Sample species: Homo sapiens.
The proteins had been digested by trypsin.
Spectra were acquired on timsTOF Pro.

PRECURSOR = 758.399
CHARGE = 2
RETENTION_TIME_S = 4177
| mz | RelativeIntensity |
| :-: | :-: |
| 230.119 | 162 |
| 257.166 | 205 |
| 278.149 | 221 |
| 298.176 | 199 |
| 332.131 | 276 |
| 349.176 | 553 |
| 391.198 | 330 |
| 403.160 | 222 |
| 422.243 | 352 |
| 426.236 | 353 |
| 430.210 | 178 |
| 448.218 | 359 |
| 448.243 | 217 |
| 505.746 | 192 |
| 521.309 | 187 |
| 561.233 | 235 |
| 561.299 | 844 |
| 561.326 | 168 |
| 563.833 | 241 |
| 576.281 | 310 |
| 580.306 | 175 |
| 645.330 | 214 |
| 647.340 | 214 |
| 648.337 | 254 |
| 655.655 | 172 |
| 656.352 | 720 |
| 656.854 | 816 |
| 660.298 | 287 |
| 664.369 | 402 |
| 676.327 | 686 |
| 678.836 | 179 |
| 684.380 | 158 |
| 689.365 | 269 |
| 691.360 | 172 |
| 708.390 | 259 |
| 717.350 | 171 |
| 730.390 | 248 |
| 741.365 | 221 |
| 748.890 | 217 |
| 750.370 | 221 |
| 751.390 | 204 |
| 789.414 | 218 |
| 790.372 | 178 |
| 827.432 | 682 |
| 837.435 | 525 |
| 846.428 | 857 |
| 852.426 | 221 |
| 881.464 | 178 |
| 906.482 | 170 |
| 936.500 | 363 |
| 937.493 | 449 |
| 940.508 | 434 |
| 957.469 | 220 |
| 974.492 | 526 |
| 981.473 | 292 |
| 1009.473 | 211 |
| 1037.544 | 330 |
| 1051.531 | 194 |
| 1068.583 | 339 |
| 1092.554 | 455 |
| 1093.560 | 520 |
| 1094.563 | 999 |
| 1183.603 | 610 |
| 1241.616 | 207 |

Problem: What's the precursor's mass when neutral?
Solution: Neutral mass: 1514.783 Da; formula: (m/z − 1.00728) × 2.

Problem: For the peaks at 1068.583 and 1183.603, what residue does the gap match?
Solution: The separation is 115.020, consistent with aspartate (D) at residue mass 115.027.

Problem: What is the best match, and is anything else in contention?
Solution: GFKDQIYEIFQK - 0.99

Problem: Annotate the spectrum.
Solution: [(391.20, "int. FKD"), (422.24, "y(3)"), (430.21, "b(4)-H2O"), (448.22, "b(4)"), (576.28, "b(5)"), (647.34, "y(5)-NH3"), (656.35, "y(10)++"), (656.85, "y(10)++ iso1"), (664.37, "y(5)"), (689.37, "b(6)"), (827.43, "y(6)"), (852.43, "b(7)"), (940.51, "y(7)"), (981.47, "b(8)"), (1051.53, "y(8)-NH3"), (1068.58, "y(8)"), (1094.56, "b(9)"), (1183.60, "y(9)"), (1241.62, "b(10)")]

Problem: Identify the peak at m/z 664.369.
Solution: mz=664.369; ion=y(5); description=the last 5 residues (EIFQK), charge 1+

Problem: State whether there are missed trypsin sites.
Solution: Yes: after K3 (1 in all).

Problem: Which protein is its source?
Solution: Eukaryotic initiation factor 4A-II (EIF4A2, Q14240), residues 192 to 203.